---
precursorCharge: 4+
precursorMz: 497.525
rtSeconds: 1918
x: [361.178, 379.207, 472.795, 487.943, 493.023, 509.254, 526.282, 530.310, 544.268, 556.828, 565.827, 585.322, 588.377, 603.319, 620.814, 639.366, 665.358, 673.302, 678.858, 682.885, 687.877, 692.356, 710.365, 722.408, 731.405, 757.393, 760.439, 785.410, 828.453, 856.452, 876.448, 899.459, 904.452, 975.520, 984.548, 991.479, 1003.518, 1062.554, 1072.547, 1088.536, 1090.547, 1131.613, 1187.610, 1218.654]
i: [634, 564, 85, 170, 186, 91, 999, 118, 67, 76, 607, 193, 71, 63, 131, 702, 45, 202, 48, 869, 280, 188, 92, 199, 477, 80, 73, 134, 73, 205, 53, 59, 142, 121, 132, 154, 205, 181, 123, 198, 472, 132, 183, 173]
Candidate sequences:
1) HLQFPSFADRLETAVKK - probable, 90%
Molecular formula: C91H143N25O25
Calculated mass: 1986.0687 Da
Bond coverage: 7 of 16
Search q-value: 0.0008
Fragment ions:
526.282  b4+
682.885  y12++
639.366  y11++
565.827  y10++
379.207  b3+
731.405  y13++
722.408  y13-H2O++
692.356  b6-H2O+
493.023  prec-H2O++++
487.943  y13+++
530.310  y9++
710.365  b6+
509.254  b4-NH3+
472.795  y8++
556.828  y10-H2O++

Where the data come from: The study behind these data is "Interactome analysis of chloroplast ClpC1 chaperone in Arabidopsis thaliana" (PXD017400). Species sampled: Arabidopsis thaliana. The sample: material: rosette leaf, StrepTactin affinity eluate. For digestion, trypsin was used. Instrument used: Q Exactive.